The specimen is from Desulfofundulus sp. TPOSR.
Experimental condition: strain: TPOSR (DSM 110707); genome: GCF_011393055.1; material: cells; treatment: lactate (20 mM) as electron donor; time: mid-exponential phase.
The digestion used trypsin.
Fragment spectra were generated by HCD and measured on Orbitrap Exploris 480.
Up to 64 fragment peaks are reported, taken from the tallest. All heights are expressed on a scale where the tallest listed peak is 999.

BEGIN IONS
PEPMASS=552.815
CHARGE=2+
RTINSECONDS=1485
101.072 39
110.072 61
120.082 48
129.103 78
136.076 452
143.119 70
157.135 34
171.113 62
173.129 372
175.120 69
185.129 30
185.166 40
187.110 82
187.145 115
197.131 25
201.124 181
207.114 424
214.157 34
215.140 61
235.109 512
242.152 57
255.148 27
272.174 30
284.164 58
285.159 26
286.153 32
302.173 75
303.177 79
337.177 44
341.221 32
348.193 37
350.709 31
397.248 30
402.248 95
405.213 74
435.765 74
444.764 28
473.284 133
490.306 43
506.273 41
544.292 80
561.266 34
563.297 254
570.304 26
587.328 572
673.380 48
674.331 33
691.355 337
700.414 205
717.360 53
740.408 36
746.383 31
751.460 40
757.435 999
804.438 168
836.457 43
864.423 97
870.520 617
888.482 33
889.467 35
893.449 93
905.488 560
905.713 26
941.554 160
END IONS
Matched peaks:
175.12 y1
303.18 y2
402.25 y3
473.28 y4
587.33 y5
700.41 y6
350.71 y6 2+
757.44 y7
870.52 y8
435.77 y8 2+
941.55 y9
235.11 b2
348.19 b3
405.21 b4
286.15 y2-NH3
570.30 y5-NH3
740.41 y7-NH3
207.11 a2
143.12 int LG-CO
157.14 int AL-CO
171.11 int LG
185.13 int AL
242.15 int ALG
285.16 int GIN
101.07 Imm-Q
136.08 Imm-Y
Best candidate: YALGINAVQR
Match confidence: 99%
Mods: none
Matched intensity: 59%
Bonds covered: 9 of 9
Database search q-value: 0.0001
Source protein: Phosphoribosylformylglycinamidine synthase subunit PurL (purL, A0A1M6J4M5)
Residues: 28-37
Measured neutral mass: 1103.615 Da